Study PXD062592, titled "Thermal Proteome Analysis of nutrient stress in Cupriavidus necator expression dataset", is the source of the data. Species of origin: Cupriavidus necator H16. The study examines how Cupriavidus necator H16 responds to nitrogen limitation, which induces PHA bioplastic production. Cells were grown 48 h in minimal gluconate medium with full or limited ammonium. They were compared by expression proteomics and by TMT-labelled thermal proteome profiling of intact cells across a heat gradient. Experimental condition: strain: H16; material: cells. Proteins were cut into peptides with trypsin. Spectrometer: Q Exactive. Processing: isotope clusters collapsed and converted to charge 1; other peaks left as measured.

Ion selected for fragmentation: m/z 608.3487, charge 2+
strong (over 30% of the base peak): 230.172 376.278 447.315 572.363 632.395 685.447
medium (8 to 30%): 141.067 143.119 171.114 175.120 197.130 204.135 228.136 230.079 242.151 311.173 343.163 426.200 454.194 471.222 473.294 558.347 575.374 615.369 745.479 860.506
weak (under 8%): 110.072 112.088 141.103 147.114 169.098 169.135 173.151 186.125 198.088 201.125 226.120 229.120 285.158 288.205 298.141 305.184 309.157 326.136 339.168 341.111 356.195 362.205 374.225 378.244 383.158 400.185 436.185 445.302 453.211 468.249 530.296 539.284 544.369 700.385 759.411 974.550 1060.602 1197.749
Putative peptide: AGLNDLGQAK[+229.1629]
ID confidence: 0.99
Calculated monoisotopic mass: 1214.6822 Da; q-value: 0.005; Protein: Chaperonin GroEL (groEL, Q0KDR7); Location: 312-321; Taxon: Cupriavidus necator; Precursor neutral mass: 1214.683 Da; Order taken from the database: A1-L3
What each peak is: 143.119 is internal-GL-CO, 171.114 is internal-GL, 201.125 is internal-DL-CO, 228.136 is internal-LN, 229.120 is internal-DL, 230.079 is internal-ND, 230.172 is whole tag, 242.151 is b3, 285.158 is internal-GLN, 339.168 is b4-NH3, 343.163 is internal-LND, 356.195 is b4, 376.278 is y1, 400.185 is internal-GLND, 447.315 is y2, 453.211 is b5-H2O, 454.194 is b5-NH3, 471.222 is b5, 558.347 is y3-NH3, 575.374 is y3, 615.369 is y4-NH3, 632.395 is y4, 745.479 is y5, 860.506 is y6, 974.550 is y7